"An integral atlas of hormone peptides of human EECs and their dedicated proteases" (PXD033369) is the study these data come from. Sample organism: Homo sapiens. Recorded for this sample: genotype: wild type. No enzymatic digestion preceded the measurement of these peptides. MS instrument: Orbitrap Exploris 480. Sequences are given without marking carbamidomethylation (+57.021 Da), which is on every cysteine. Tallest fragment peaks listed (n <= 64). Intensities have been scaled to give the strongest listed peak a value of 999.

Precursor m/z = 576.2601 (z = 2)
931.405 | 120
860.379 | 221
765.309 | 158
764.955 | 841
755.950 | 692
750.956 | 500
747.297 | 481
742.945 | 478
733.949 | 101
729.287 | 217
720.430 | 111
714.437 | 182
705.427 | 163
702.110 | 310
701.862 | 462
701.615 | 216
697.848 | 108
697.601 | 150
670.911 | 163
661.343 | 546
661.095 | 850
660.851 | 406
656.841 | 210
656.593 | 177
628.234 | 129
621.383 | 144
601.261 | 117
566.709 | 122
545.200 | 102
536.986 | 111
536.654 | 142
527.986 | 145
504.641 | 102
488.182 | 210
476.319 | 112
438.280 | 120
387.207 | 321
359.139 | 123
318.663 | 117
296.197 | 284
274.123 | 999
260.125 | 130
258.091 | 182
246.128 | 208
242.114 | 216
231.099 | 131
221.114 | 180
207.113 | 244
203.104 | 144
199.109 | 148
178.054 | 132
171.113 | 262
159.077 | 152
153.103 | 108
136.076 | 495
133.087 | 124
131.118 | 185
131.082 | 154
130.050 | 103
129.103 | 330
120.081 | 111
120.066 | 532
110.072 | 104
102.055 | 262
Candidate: ICLPCTEGTT
Match confidence: 90%
Not ruled out: none found
Calculated mass: 1150.4998 Da | Precursor error: +5.0 ppm | Matched intensity: 26% | Backbone bonds with an ion: 4 of 9 | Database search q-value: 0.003 | From protein: Complement factor B (CFB, P00751) | Location: 595-604 | Taxon: Homo sapiens | Precursor neutral mass: 1150.506 Da | Residues whose order the peaks leave open: I1-C2, P4-G8
Identified fragments:
mz,ion
102.055,y1-18
120.066,y1
203.104,y2-18
221.114,y2
246.128,a2
260.125,y3-18
274.123,b2
359.139,PCT internal
387.207,b3
488.182,PCTE internal
545.200,PCTEG internal
747.297,y7-18
765.309,y7
860.379,y8-18
931.405,b8